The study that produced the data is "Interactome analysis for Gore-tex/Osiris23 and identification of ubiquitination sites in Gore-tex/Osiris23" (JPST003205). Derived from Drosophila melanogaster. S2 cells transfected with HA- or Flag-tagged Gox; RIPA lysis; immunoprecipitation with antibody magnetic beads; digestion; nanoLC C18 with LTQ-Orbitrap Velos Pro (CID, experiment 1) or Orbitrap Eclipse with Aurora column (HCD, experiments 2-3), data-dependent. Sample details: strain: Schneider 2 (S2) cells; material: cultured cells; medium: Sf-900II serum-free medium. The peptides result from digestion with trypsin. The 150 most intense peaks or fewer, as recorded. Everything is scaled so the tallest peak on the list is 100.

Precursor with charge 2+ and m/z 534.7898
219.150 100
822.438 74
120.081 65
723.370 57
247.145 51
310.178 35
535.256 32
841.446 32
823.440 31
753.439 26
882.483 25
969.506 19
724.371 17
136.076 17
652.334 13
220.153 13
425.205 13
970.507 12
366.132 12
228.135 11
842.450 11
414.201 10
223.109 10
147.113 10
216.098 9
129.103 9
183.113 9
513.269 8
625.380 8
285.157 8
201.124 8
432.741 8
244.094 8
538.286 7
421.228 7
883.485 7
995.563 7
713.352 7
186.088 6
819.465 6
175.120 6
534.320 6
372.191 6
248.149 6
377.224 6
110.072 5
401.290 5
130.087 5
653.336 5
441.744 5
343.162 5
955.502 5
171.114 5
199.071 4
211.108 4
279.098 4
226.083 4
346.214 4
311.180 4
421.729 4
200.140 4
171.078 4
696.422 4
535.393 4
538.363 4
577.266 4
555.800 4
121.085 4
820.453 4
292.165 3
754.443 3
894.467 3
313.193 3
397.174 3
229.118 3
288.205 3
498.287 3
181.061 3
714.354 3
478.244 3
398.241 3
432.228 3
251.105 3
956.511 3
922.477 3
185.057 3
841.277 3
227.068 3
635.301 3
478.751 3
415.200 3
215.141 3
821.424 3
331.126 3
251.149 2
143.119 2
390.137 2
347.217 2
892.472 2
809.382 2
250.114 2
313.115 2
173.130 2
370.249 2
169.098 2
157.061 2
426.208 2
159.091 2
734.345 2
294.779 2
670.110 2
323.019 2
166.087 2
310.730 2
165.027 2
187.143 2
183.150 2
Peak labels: 219.150 is a2 | 822.438 is y7 | 120.081 is imm(F) | 723.370 is y6 | 247.145 is b2 | 310.178 is y2 | 823.440 is y7 isotope | 969.506 is y8 | 724.371 is y6 isotope | 136.076 is imm(Y) | 652.334 is y5 | 220.153 is a2 isotope | 425.205 is y3 | 970.507 is y8 isotope | 228.135 is internal NL | 414.201 is internal ANLD | 147.113 is y1 | 129.103 is y1-H2O | 285.157 is internal VAN | 201.124 is internal LD-CO | 538.286 is y4 | 186.088 is internal AN | 248.149 is b2 isotope | 130.087 is y1-NH3 | 653.336 is y5 isotope | 343.162 is internal NLD | 171.114 is internal VA | 279.098 is internal DY | 346.214 is b3 | 311.180 is y2 isotope | 200.140 is internal NL-CO | 121.085 is imm(F) isotope | 292.165 is y2-H2O | 229.118 is internal LD | 398.241 is internal VANL | 432.228 is internal FVAN | 251.105 is internal DY-CO | 922.477 is b8 | 635.301 is y5-NH3 | 143.119 is internal VA-CO | 426.208 is y3 isotope
Best hit: VFVANLDYK (99%)
Modified residues: none | Elemental formula: C51H77N11O14 | Calculated mass: 1067.5651 Da | Precursor mass error: -0.1 ppm | Backbone bonds with an ion: 8 of 8 | Organism: Drosophila melanogaster | Residues whose order the peaks leave open: none